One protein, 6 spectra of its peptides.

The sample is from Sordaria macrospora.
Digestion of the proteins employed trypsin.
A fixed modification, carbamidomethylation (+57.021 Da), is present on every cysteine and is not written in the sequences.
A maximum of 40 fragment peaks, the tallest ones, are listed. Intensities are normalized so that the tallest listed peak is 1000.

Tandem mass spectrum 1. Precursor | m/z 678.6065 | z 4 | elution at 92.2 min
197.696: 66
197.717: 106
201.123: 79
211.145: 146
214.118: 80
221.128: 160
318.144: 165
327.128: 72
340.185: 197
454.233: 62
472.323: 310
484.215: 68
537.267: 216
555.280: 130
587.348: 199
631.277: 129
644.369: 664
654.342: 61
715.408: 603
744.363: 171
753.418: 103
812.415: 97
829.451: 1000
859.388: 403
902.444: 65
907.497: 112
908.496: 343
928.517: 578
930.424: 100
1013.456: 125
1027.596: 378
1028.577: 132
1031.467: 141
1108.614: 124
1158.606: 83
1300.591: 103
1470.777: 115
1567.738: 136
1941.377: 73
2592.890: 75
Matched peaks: 201.12 (int TV), 211.15 (int PI), 214.12 (int VN), 340.19 (int PIE), 472.32 (y4+), 484.22 (b5+), 587.35 (y5+), 631.28 (b6+), 644.37 (y6+), 654.34 (int PIENTV), 715.41 (y7+), 744.36 (b7+), 812.42 (y8-NH3+), 829.45 (y8+), 859.39 (b8+), 928.52 (y9+), 930.42 (b9+), 1013.46 (b10-H2O+), 1027.60 (y10+), 1031.47 (b10+), 1470.78 (y14+), 1567.74 (b15-H2O+)
Leading candidate: SPNGQFIDATPIENTVVVNAGDLLAR (secure, 99%)

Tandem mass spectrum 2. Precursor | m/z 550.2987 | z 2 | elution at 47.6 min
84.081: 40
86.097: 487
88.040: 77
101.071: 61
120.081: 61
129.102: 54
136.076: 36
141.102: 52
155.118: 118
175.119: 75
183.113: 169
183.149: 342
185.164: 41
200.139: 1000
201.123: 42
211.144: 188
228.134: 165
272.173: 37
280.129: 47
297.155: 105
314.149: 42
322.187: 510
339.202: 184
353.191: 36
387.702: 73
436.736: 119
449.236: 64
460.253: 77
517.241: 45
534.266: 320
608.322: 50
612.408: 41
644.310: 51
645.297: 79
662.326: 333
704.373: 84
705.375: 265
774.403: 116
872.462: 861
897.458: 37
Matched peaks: 86.10 (immonium L/I), 88.04 (immonium D), 101.07 (immonium Q), 120.08 (immonium F), 175.12 (y1+), 183.15 (int IP-CO), 200.14 (a2+), 211.14 (int IP), 228.13 (b2+), 322.19 (y2+), 339.20 (int PIQ), 436.74 (y7++), 517.24 (y4-NH3+), 534.27 (y4+), 644.31 (y5-H2O+), 645.30 (y5-NH3+), 662.33 (y5+), 872.46 (y7+)
Leading candidate: NIPIQPDFR (secure, 99%)

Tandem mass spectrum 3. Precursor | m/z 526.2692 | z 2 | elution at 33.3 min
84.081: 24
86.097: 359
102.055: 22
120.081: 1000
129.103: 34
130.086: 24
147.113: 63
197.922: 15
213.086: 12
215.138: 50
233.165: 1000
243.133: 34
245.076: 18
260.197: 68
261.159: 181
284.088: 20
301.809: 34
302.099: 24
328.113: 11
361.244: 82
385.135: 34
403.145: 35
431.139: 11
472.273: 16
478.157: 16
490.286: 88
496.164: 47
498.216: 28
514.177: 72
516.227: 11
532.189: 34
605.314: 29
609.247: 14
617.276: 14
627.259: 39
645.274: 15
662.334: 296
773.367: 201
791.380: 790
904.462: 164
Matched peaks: 84.08 (immonium K-NH3), 86.10 (immonium L/I), 102.06 (immonium E), 120.08 (immonium F), 129.10 (y1-H2O+), 130.09 (y1-NH3+), 147.11 (y1+), 215.14 (int TL), 233.17 (a2+), 243.13 (int LE), 245.08 (int DE), 260.20 (y2+), 261.16 (b2+), 284.09 (int EGD-H2O), 302.10 (int EGD), 361.24 (y3+), 403.15 (int GDET), 431.14 (int EGDE), 472.27 (y4-H2O+), 490.29 (y4+), 605.31 (y5+), 662.33 (y6+), 773.37 (y7-H2O+), 791.38 (y7+), 904.46 (y8+)
Leading candidate: FLEGDETLK (secure, 99%)

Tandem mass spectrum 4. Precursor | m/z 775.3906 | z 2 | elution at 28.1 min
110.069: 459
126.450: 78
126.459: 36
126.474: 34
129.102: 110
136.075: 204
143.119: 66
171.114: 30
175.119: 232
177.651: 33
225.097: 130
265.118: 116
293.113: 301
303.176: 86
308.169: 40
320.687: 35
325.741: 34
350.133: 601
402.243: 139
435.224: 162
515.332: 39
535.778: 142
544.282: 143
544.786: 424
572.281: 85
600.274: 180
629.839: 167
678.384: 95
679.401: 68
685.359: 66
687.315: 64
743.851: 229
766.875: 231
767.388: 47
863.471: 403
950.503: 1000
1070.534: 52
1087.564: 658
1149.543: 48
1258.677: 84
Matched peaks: 110.07 (immonium H), 136.08 (immonium Y), 143.12 (int GI-CO), 171.11 (int GI), 175.12 (y1+), 225.10 (int HS), 265.12 (a2+), 293.11 (b2+), 303.18 (y2+), 308.17 (int GIH), 350.13 (b3+), 402.24 (y3+), 515.33 (y4+), 535.78 (y9-NH3++), 544.28 (y9++), 572.28 (a5+), 600.27 (b5+), 678.38 (y5+), 687.32 (b6+), 766.88 (parent-NH3++), 863.47 (y7+), 950.50 (y8+), 1070.53 (y9-NH3+), 1087.56 (y9+)
Leading candidate: YEGIHSGQYLVQR (secure, 99%)

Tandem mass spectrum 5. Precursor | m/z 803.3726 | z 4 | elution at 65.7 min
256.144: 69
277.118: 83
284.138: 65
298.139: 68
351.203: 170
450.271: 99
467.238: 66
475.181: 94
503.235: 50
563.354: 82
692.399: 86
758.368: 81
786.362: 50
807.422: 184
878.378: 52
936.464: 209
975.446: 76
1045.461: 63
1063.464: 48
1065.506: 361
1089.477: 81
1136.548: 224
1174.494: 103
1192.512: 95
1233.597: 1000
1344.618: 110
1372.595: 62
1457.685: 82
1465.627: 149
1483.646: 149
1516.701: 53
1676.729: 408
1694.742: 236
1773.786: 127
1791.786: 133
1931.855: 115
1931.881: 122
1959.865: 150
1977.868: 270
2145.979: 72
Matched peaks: 256.14 (int PW-CO), 277.12 (int FE), 284.14 (int PW), 298.14 (int PAE), 351.20 (y3+), 450.27 (y4+), 475.18 (b4-H2O+), 503.24 (int PGHPN), 563.35 (y5+), 692.40 (y6+), 807.42 (y7+), 936.46 (y8+), 1045.46 (b9-H2O+), 1063.46 (b9+), 1065.51 (y9+), 1136.55 (y10+), 1174.49 (b10-H2O+), 1192.51 (b10+), 1233.60 (y11+), 1372.60 (b24-NH3++), 1465.63 (b13-H2O+), 1483.65 (b13+), 1676.73 (b15-H2O+), 1694.74 (b15+), 1773.79 (b16-H2O+), 1791.79 (b16+), 1959.87 (b17-H2O+), 1977.87 (b17+), 2145.98 (b19+)
Leading candidate: ESFEIGREDEPGHPNPWPAEEDELVGFK (secure, 99%)

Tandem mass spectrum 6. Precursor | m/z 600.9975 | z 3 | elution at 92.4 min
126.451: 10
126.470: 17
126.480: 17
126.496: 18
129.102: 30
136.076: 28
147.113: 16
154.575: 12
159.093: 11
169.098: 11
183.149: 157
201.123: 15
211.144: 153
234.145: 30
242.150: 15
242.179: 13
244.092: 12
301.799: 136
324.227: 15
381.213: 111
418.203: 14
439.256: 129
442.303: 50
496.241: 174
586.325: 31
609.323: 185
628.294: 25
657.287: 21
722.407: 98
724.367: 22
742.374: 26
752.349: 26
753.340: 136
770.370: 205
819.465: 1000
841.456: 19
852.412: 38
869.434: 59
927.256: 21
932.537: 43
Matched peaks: 129.10 (y1-H2O+), 147.11 (y1+), 183.15 (int IP-CO), 211.14 (int IP), 234.15 (y2+), 242.15 (b3+), 244.09 (int NE), 324.23 (int IPL), 381.21 (y3+), 439.26 (int PLID), 496.24 (y4+), 586.33 (int PLIDF), 609.32 (y5+), 657.29 (b7+), 722.41 (y6+), 742.37 (a8+), 752.35 (b8-H2O+), 753.34 (b8-NH3+), 770.37 (b8+), 819.47 (y7+), 852.41 (b9-NH3+), 869.43 (b9+), 932.54 (y8+)
Leading candidate: AAVNEDGLVIPLIDFSK (secure, 99%)

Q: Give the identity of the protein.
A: Fe2OG dioxygenase domain-containing protein (SMACR_02180, A0A8S8ZYS7).

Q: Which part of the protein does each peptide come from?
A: AAVNEDGLVIPLIDFSK (4-20), FLEGDETLK (21-29), NIPIQPDFR (50-58), ESFEIGREDEPGHPNPWPAEEDELVGFK (119-146), SPNGQFIDATPIENTVVVNAGDLLAR (235-260), YEGIHSGQYLVQR (316-328).

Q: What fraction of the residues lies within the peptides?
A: They account for 102 of the protein's 333 residues (31%).